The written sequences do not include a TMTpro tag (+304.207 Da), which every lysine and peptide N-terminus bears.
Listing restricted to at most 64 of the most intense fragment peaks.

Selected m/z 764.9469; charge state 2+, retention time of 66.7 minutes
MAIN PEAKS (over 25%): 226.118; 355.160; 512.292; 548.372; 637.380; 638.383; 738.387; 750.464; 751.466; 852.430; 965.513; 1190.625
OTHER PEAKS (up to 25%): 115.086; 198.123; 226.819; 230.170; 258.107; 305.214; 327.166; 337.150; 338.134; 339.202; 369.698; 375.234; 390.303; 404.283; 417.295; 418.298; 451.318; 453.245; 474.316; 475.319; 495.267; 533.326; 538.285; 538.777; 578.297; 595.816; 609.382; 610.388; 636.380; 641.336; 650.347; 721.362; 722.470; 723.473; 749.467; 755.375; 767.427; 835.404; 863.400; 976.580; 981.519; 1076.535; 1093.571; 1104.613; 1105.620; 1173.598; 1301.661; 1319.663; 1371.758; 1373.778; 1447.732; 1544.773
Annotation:
y2+: 548.372
b6+: 981.519
whole tag: 305.214
b1+: 404.283
y1+: 451.318
b4+: 767.427
b2+: 533.326
Potential peptides:
#1 VEFSVDPK	90%
Molecular formula: C58[13C]14H115N11[15N]4O20
Protein: Endonuclease/exonuclease/phosphatase domain-containing protein (Bd2451, Q6MKE5)
Protein positions: 362-369
Protein's organism: Bdellovibrio bacteriovorus
Neutral mass: 1527.879 Da
Order not fixed by the main ion series: F3-S4, V5-D6

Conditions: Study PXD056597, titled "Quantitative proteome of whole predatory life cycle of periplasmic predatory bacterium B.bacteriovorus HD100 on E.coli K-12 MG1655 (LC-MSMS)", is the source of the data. The sample was obtained from Bdellovibrio bacteriovorus HD100. Sample details: strain: HD100 and K-12 MG1655; material: cell pellet; genotype: wild type; medium: Ca/HEPES buffer. Proteins were proteolysed with trypsin. Acquisition instrument: Orbitrap Fusion Lumos.